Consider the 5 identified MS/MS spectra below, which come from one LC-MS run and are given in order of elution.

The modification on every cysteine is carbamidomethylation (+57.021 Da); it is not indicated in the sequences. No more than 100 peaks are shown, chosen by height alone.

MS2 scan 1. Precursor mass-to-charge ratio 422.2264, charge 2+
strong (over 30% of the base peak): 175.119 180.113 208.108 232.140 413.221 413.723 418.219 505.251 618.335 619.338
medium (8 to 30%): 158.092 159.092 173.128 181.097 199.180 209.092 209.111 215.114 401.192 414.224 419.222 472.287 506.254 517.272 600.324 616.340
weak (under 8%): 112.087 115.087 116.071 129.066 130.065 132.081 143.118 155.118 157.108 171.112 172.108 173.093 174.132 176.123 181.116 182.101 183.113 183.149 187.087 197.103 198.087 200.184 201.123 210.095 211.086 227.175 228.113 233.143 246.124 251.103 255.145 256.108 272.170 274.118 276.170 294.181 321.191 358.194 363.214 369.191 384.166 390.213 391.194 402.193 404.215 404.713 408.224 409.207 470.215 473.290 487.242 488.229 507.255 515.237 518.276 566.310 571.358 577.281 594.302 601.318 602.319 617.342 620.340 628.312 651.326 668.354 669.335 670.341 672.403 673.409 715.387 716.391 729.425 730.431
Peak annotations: y_5 = 618.335, parent-H2O 2+ = 413.221, y_4 = 505.251, b_2-H2O = 208.108, y_3 = 418.219, parent-H2O 2+ isotope = 413.723, y_2 = 232.140, y_5 isotope = 619.338, y_1 = 175.119, b_2-NH3 = 209.092, y_4 isotope = 506.254, int. LS-CO = 173.128, W immonium = 159.092, y_3 isotope = 419.222, y_1-NH3 = 158.092, y_2-NH3 = 215.114, parent-H2O 2+ 2nd isotope = 414.224, b_2-H2O isotope = 209.111, y_5-H2O = 600.324, y_3-NH3 = 401.192, int. LS = 201.123, y_4-H2O = 487.242, y_6 = 715.387, y_5 2nd isotope = 620.340, int. SW = 274.118, int. SW-CO = 246.124, int. LS-H2O = 183.113, b_6 = 669.335, y_2 isotope = 233.143, b_6-H2O = 651.326, b_4-H2O = 408.224, y_4-NH3 = 488.229, b_2-NH3 isotope = 210.095, b_4-NH3 = 409.207, b_3-H2O = 321.191, R-NH3 immonium = 112.087, y_4 2nd isotope = 507.255, y_6 isotope = 716.391, b_5-H2O = 594.302, y_1-H2O = 157.108, y_6 2+ = 358.194, int. SW-H2O = 256.108, y_1 isotope = 176.123, y_3-NH3 isotope = 402.193, int. LS-CO isotope = 174.132, b_6 isotope = 670.341
Peptide call: QPLSWGR
Confidence: almost certain, 99%
Also possible: n/a
Modifications: none | Monoisotopic mass: 842.4399 Da

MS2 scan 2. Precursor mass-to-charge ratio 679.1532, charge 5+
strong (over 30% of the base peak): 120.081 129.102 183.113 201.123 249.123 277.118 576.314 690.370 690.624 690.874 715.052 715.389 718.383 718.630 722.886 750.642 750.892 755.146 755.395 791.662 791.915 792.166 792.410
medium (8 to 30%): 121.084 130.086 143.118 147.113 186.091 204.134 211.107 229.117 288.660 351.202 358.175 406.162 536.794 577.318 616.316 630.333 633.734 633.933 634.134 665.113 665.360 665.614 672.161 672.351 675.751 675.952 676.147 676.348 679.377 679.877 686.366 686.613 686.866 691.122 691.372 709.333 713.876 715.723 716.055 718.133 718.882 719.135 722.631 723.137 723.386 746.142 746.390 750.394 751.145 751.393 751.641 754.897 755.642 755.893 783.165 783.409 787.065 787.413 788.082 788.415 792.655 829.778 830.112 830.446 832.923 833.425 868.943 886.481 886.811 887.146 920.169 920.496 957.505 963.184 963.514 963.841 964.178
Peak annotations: F immonium = 120.081, y_6 = 576.314, a_2 = 201.123, y_19 3+ isotope = 715.389, y_13-H2O 2+ = 718.383, y_19 3+ = 715.052, y_1-H2O = 129.102, y_13-H2O 2+ isotope = 718.882, y_19 3+ 2nd isotope = 715.723, y_2 = 204.134, y_6 isotope = 577.318, y_3 = 351.202, y_22 3+ isotope = 830.112, y_22 3+ = 829.778, y_22 3+ 2nd isotope = 830.446, y_25 3+ isotope = 920.496, y_26 3+ isotope = 963.514, b_2 = 229.117, y_24 3+ isotope = 886.811, parent-NH3 5+ isotope = 675.952, y_19 3+ 3rd isotope = 716.055, b_3-H2O = 358.175, b_2-H2O = 211.107, y_1 = 147.113, parent-NH3 5+ = 675.751, y_6 2+ = 288.660, parent-NH3 5+ 2nd isotope = 676.147, int. FEE = 406.162, y_1-NH3 = 130.086, parent-NH3 5+ 3rd isotope = 676.348, y_25 3+ = 920.169, y_26 3+ = 963.184, y_26 3+ 2nd isotope = 963.841, y_26 3+ 3rd isotope = 964.178, y_24 3+ 2nd isotope = 887.146, y_24 3+ = 886.481, F immonium isotope = 121.084
Peptide call: EVFEETGIKSEFRSVLSIRQQHTNPGAFGK
Confidence: highly likely, 90%
Also possible: n/a
Modifications: none | Monoisotopic mass: 3390.7321 Da

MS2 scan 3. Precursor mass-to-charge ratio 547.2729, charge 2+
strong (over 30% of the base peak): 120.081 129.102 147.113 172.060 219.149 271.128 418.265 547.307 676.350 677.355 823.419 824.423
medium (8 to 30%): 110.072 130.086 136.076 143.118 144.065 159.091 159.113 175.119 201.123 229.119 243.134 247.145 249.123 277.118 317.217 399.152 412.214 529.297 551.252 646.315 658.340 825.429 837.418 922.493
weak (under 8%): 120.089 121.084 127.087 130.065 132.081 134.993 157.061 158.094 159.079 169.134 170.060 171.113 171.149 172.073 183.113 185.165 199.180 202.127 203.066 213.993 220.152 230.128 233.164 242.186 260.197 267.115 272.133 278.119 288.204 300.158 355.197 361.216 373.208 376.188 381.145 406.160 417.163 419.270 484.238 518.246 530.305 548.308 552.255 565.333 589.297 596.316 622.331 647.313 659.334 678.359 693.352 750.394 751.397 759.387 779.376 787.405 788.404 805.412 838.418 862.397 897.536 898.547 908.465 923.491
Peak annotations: y_6 = 676.350, y_7 = 823.419, F immonium = 120.081, int. VF-CO = 219.149, b_1 = 172.060, y_7 isotope = 824.423, y_6 isotope = 677.355, y_1 = 147.113, y_1-H2O = 129.102, b_2 = 271.128, y_4 = 418.265, y_6-H2O = 658.340, a_1 = 144.065, y_1-NH3 = 130.086, int. FE = 277.118, y_3 = 317.217, int. GI-CO = 143.118, int. VF = 247.145, y_4-NH3 2+ = 201.123, int. FE-CO = 249.123, y_8 = 922.493, y_5-H2O = 529.297, y_7 2+ = 412.214, a_2 = 243.134, y_7 2nd isotope = 825.429, y_4 isotope = 419.270, y_2 = 260.197, int. FEE = 406.160, F immonium isotope = 121.084, y_8 isotope = 923.491, int. VF-CO isotope = 220.152, y_6 2nd isotope = 678.359, int. GI = 171.113, y_7-H2O = 805.412, int. VFE = 376.188, b_2 isotope = 272.133, int. FE isotope = 278.119, y_2-H2O = 242.186, int. EETG = 417.163, y_5-H2O isotope = 530.305
Peptide call: (ac)-EVFEETGIK
Confidence: almost certain, 99%
Also possible: n/a
Modifications: acetylation on the N-terminus | Monoisotopic mass: 1092.5339 Da

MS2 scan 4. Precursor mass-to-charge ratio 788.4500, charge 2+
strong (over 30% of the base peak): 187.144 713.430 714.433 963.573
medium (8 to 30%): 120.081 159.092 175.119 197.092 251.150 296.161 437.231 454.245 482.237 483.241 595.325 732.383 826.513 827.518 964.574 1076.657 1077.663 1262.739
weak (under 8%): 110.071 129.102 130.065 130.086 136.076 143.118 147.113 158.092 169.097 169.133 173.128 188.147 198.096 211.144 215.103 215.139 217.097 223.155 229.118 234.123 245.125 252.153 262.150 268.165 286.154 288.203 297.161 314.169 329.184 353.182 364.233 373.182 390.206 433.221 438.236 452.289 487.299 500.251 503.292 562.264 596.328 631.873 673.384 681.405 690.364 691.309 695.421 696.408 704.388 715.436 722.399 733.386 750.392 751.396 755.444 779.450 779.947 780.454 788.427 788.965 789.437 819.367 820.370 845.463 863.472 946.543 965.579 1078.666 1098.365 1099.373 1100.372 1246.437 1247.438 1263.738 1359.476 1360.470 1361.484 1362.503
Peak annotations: y_6 = 713.430, y_8 = 963.573, y_6 isotope = 714.433, y_7 = 826.513, b_3-H2O = 296.161, y_8 isotope = 964.574, b_2-H2O = 197.092, b_4-H2O = 482.237, b_6-H2O = 732.383, b_5-H2O = 595.325, y_9 = 1076.657, W immonium = 159.092, y_7 isotope = 827.518, int. LH = 251.150, y_9 isotope = 1077.663, y_1 = 175.119, int. WLH = 437.231, y_10 = 1262.739, b_4-H2O isotope = 483.241, H immonium = 110.071, y_6-NH3 = 696.408, parent-H2O 2+ isotope = 779.947, parent-H2O 2+ = 779.450, int. LH-CO = 223.155, b_5-H2O isotope = 596.328, b_6-H2O isotope = 733.386, b_6 = 750.392, y_6 2nd isotope = 715.436, y_10 isotope = 1263.738, b_3 = 314.169, b_7-H2O = 845.463, int. LQS = 329.184, int. LHI = 364.233, y_8 2nd isotope = 965.579, y_4 = 503.292, int. VW = 286.154, y_9 2nd isotope = 1078.666, y_8-NH3 = 946.543, parent-H2O 2+ 2nd isotope = 780.454, y_1-NH3 = 158.092, a_6 = 722.399, y_6-H2O = 695.421, b_4 = 500.251, b_3-H2O isotope = 297.161, b_2 = 215.103, b_2-H2O isotope = 198.096, y_2-NH3 = 245.125, y_3 = 390.206, y_10 2+ = 631.873, b_6 isotope = 751.396, y_11 2+ = 681.405, y_2 = 262.150, int. PILQ = 452.289, b_7 = 863.472, int. LH isotope = 252.153, int. IP = 211.144, int. WLH isotope = 438.236, y_3-NH3 = 373.182
Peptide call: (ac)-TAVWLHIPILQSR
Confidence: almost certain, 99%
Also possible: n/a
Modifications: acetylation on the N-terminus | Monoisotopic mass: 1574.8933 Da

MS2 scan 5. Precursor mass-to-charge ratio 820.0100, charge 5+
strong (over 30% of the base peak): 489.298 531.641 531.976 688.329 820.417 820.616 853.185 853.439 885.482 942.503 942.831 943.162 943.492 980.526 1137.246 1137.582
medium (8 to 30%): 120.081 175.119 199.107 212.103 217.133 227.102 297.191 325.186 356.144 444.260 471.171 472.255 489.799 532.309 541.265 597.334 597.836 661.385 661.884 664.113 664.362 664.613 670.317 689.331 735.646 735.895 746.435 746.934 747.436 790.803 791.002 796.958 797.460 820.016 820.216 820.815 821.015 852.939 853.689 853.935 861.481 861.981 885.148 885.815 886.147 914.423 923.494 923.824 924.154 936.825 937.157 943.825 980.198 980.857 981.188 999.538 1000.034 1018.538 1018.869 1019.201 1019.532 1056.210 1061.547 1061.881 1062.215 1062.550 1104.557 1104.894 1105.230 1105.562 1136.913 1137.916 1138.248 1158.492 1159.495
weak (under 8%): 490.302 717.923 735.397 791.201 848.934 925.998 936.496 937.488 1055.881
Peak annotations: y_25 3+ isotope = 942.831, y_25 3+ 2nd isotope = 943.162, y_25 3+ = 942.503, y_8 2+ = 489.298, y_25 3+ 3rd isotope = 943.492, b_7 = 688.329, y_30 3+ isotope = 1137.246, parent 5+ 2nd isotope = 820.417, y_30 3+ 2nd isotope = 1137.582, y_14 3+ = 531.641, y_23 3+ isotope = 885.482, y_14 3+ isotope = 531.976, y_26 3+ isotope = 980.526, parent 5+ 3rd isotope = 820.616, y_28 3+ isotope = 1061.881, y_27 3+ isotope = 1018.869, parent 5+ isotope = 820.216, b_11 = 1158.492, y_8 2+ isotope = 489.799, y_26 3+ 2nd isotope = 980.857, int. PEED = 471.171, y_28 3+ 2nd isotope = 1062.215, y_27 3+ 2nd isotope = 1019.201, y_23 3+ 2nd isotope = 885.815, y_23 3+ = 885.148, y_13 2+ = 746.435, y_26 3+ = 980.198, y_30 3+ 3rd isotope = 1137.916, y_30 3+ = 1136.913, y_28 3+ = 1061.547, y_27 3+ = 1018.538, b_11 isotope = 1159.495, y_10 2+ = 597.334, y_27 3+ 3rd isotope = 1019.532, int. EP = 227.102, y_11 2+ = 661.385, y_14 2+ = 796.958, int. PGGL = 325.186, y_13 2+ isotope = 746.934, y_24 3+ isotope = 923.824, b_5 = 472.255, y_28 3+ 3rd isotope = 1062.550, b_7 isotope = 689.331, a_5 = 444.260, y_11 2+ isotope = 661.884, y_26 3+ 3rd isotope = 981.188, y_14 2+ isotope = 797.460, int. PGG = 212.103, b_7-H2O = 670.317, F immonium = 120.081, parent 5+ = 820.016, int. PGGLSE = 541.265, y_14 3+ 2nd isotope = 532.309, y_24 3+ 2nd isotope = 924.154, b_9 = 914.423, y_29 3+ isotope = 1104.894, y_1 = 175.119, y_17 2+ = 999.538, int. EP-CO = 199.107, y_29 3+ 3rd isotope = 1105.562, int. EPE = 356.144, y_23 3+ 3rd isotope = 886.147, y_10 2+ isotope = 597.836, y_24 3+ = 923.494, y_29 3+ 2nd isotope = 1105.230, a_2 = 217.133, y_17 2+ isotope = 1000.034, y_29 3+ = 1104.557, y_15 2+ = 861.481, y_15 2+ isotope = 861.981, y_13 2+ 2nd isotope = 747.436, y_8 2+ 2nd isotope = 490.302, y_16 2+ = 925.998, y_12 2+ = 717.923
Peptide call: FPGGLSEPEEDIGDTAVREVFEETGIKSEFRSVLSIR
Confidence: highly likely, 85%
Also possible: n/a
Modifications: none | Monoisotopic mass: 4095.0437 Da

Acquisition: Species: Homo sapiens. Proteins were subjected to digestion with trypsin. Which fragmentation method? HCD.